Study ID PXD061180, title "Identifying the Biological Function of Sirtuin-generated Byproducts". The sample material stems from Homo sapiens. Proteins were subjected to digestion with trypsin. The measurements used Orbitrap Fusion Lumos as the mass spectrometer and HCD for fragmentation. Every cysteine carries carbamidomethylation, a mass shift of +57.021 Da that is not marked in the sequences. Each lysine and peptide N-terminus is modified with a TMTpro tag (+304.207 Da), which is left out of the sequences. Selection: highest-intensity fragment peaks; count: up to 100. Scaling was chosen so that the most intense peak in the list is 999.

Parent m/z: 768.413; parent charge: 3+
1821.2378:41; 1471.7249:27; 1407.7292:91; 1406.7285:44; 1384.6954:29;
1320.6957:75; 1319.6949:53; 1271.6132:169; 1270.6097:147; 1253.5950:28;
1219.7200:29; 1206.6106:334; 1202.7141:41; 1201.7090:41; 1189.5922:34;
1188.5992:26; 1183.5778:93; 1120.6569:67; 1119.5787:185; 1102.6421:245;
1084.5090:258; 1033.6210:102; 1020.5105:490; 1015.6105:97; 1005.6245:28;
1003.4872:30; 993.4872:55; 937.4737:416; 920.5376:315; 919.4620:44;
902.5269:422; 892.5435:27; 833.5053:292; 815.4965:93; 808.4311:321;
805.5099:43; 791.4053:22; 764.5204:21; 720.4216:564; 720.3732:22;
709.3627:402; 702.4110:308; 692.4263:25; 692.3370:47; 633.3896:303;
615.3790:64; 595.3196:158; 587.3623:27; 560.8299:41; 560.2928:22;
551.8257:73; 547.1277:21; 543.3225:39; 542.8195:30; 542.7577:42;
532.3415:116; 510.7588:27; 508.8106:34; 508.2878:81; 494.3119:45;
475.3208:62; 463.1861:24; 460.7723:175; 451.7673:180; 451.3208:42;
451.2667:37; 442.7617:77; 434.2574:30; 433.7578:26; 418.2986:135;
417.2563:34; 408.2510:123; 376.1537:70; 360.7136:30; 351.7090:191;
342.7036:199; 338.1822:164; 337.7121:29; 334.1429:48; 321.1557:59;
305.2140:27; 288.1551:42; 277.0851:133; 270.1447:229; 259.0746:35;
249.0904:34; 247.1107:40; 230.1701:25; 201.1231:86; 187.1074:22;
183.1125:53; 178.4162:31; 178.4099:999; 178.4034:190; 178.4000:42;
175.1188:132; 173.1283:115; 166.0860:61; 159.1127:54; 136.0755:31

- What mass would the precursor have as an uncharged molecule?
  The value is 2302.217 Da, the product of (m/z − 1.00728) and 3.

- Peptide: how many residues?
  19 residues.

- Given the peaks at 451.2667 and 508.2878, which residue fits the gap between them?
  Here the gap is 57.0211, a match for glycine (G) with its residue mass of 57.0215.

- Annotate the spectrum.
  y1 (175.1188); y2 (338.1822); y3 (451.2667); y4 (508.2878); y5 (595.3196); y6 (709.3627); y7 (808.4311); y8 (937.4737); y9 (1084.5090); y9(2+) (542.7577); y10 (1183.5778); y11 (1270.6097); b1 (418.2986); b2 (475.3208); b3 (532.3415); b4 (633.3896); b5 (720.4216); b6 (833.5053); b7 (920.5376); b8 (1033.6210); b9 (1120.6569); b10 (1219.7200); y2-NH3 (321.1557); y7-NH3 (791.4053); y8-H2O (919.4620); y9-CH4SO (1020.5105); y9-CH4SO(2+) (510.7588); y10-CH4SO (1119.5787); y11-CH4SO (1206.6106); y12-CH4SO (1319.6949); y13-CH4SO (1406.7285); b4-H2O (615.3790); b5-H2O (702.4110); b6-H2O (815.4965); b7-H2O (902.5269); b8-H2O (1015.6105); b9-H2O (1102.6421); b10-H2O (1201.7090); a5 (692.4263); a6 (805.5099); a7 (892.5435); a8 (1005.6245); int(SV-CO) (159.1127); int(SL-CO) (173.1283); int(SL-H2O) (183.1125); int(SV) (187.1074); int(SL) (201.1231); int(VM[Oxidation]) (247.1107); int(M[Oxidation]E-CO) (249.0904); int(M[Oxidation]E-H2O) (259.0746); int(SLS-H2O) (270.1447); int(M[Oxidation]E) (277.0851); int(SLS) (288.1551); int(SVM[Oxidation]) (334.1429); int(VM[Oxidation]E) (376.1537); int(SVM[Oxidation]E) (463.1861); immonium Y (136.0755); intact tag (305.2140); b10-H2O isotope (1202.7141); y11 isotope (1271.6132); y12-CH4SO isotope (1320.6957)

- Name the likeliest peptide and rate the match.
  - LGGTSLSLSVM[Oxidation]EVNSGIYR [high, 99%]

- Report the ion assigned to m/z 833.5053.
  It is b6 at m/z 833.5053: the first 6 residues (LGGTSL), charge 1+.

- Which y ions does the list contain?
  y1, y2, y3, y4, y5, y6, y7, y8, y9, y10 and y11.